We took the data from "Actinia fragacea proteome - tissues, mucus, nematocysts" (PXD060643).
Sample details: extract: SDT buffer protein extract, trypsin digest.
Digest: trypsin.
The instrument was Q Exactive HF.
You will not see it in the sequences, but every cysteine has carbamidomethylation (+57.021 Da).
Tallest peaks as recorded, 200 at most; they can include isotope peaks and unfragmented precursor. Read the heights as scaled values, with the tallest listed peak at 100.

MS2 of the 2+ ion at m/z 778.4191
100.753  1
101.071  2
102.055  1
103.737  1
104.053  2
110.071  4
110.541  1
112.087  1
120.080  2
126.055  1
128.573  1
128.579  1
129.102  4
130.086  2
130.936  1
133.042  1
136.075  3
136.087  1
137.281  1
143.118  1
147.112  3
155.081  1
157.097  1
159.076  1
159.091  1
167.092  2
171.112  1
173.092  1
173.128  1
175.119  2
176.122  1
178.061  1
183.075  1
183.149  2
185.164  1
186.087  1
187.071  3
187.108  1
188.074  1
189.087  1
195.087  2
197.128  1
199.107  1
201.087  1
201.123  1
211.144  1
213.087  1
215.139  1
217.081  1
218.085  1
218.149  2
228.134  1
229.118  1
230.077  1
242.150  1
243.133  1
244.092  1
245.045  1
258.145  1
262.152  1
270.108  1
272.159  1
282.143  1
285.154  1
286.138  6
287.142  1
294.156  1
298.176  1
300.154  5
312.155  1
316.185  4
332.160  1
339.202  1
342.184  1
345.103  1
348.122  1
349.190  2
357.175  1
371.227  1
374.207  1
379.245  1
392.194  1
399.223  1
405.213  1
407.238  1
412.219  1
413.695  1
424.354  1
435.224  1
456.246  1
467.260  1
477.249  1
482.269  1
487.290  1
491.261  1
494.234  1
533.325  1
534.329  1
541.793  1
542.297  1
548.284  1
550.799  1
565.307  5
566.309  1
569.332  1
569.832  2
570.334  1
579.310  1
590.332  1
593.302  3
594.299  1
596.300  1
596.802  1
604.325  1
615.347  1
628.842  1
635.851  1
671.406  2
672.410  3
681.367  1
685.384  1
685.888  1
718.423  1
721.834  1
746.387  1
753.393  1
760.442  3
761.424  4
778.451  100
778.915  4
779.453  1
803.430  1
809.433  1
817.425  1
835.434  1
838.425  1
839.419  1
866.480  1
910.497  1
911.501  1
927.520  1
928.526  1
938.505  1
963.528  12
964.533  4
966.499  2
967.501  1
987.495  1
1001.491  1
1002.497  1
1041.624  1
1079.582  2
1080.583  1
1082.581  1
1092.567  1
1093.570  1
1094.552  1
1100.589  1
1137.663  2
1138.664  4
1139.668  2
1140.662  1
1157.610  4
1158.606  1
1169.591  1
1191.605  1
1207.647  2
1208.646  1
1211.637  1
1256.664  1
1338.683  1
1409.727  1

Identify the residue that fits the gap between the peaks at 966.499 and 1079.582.
The separation is 113.083, consistent with leucine or isoleucine (L/I) at residue mass 113.084.

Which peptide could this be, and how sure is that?
ADLVGHPLYIQMAK
How sure: firm
Next best: none

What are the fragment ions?
| m/z | ion |
|---|---|
| 101.071 | Imm-Q |
| 104.053 | Imm-M |
| 110.071 | Imm-H |
| 129.102 | y(1)-H2O |
| 130.086 | y(1)-NH3 |
| 136.075 | Imm-Y |
| 147.112 | y(1) |
| 157.097 | VG internal |
| 159.076 | a(2) |
| 167.092 | GH-CO internal |
| 183.149 | PL-CO internal |
| 187.071 | b(2) |
| 188.074 | b(2) M+1 |
| 195.087 | GH internal |
| 201.123 | y(2)-NH3 |
| 211.144 | PL internal |
| 218.149 | y(2) |
| 229.118 | DL internal |
| 242.150 | IQ internal |
| 272.159 | a(3) |
| 282.143 | b(3)-H2O |
| 294.156 | VGH internal |
| 300.154 | b(3) |
| 332.160 | y(3)-NH3 |
| 349.190 | y(3) |
| 371.227 | a(4) |
| 374.207 | PLY internal |
| 399.223 | b(4) |
| 405.213 | YIQ internal |
| 407.238 | LVGH internal |
| 456.246 | b(5) |
| 477.249 | y(4) |
| 482.269 | y(8)^2 |
| 487.290 | PLYI internal |
| 550.799 | y(9)^2 |
| 565.307 | a(6) |
| 566.309 | a(6) M+1 |
| 579.310 | y(10)^2 |
| 590.332 | y(5) |
| 593.302 | b(6) |
| 604.325 | b(11)^2 |
| 615.347 | PLYIQ internal |
| 628.842 | y(11)^2 |
| 685.384 | y(12)^2 |
| 685.888 | y(12)^2 M+1 |
| 746.387 | PLYIQM internal |
| 753.393 | y(6) |
| 803.430 | b(8) |
| 866.480 | y(7) |
| 938.505 | a(9) |
| 963.528 | y(8) |
| 964.533 | y(8) M+1 |
| 966.499 | b(9) |
| 967.501 | b(9) M+1 |
| 1079.582 | b(10) |
| 1080.583 | b(10) M+1 |
| 1100.589 | y(9) |
| 1157.610 | y(10) |
| 1158.606 | y(10) M+1 |
| 1207.647 | b(11) |
| 1208.646 | b(11) M+1 |
| 1256.664 | y(11) |
| 1338.683 | b(12) |
| 1409.727 | b(13) |

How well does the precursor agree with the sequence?
Theoretical m/z = 778.4187, thus error = +0.5 ppm.

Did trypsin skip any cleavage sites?
There are none.

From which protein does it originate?
Guanylate cyclase (LOC116296150, A0A6P8HXB2, Actinia tenebrosa), residues 759 to 772.